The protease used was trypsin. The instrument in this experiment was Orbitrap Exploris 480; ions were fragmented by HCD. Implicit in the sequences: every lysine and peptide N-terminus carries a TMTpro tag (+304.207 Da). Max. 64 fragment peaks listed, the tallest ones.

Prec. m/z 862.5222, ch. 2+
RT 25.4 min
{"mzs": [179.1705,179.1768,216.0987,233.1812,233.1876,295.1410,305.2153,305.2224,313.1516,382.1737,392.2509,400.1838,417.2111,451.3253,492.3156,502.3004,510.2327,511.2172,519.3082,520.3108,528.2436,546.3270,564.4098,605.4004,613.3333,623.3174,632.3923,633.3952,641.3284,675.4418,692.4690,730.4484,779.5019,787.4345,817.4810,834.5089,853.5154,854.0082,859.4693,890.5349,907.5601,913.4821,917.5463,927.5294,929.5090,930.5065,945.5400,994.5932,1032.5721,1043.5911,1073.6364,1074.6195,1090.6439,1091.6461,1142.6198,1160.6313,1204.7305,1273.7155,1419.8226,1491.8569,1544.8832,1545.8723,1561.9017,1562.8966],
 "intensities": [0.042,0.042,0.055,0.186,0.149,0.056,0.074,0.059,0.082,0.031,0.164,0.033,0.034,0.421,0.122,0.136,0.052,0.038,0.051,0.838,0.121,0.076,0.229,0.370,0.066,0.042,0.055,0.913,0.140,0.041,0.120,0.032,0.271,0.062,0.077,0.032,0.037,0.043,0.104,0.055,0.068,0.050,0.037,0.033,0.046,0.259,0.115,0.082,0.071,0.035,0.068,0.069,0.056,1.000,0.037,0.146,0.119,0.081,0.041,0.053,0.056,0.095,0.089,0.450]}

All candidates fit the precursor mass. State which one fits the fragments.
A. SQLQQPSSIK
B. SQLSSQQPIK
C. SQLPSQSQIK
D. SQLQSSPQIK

The answer is SQLPSQSQIK, option C. Matched b and y ions per candidate: 10 for A, 10 for B, 18 for C and 12 for D.

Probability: 99%
Assigned peaks:
  1091.65 y(7)
  633.40 b(3)
  520.31 b(2)
  451.33 y(1)
  605.40 a(3)
  779.50 y(4)
  564.41 y(2)
  392.25 b(1)
  1160.63 b(8)
  641.33 PSQSQI internal
  502.30 b(2)-H2O
  492.32 a(2)
  528.24 PSQSQ internal
  692.47 y(3)
  1204.73 y(8)
  945.54 b(6)
  994.59 y(6)
  313.15 PSQ internal
  1273.72 b(9)
  817.48 b(5)
  546.33 y(7)(2+)
  305.22 tag ion
  1032.57 b(7)
  1074.62 y(7)-NH3
  907.56 y(5)
  1073.64 y(7)-H2O
  295.14 PSQ-H2O internal
  216.10 SQ internal
  890.53 y(5)-NH3
  854.01 parent-NH3(2+)
  675.44 y(3)-NH3
  1142.62 b(8)-H2O
  917.55 a(6)
  853.52 parent-H2O(2+)
  927.53 b(6)-H2O
  400.18 PSQS internal
  730.45 b(4)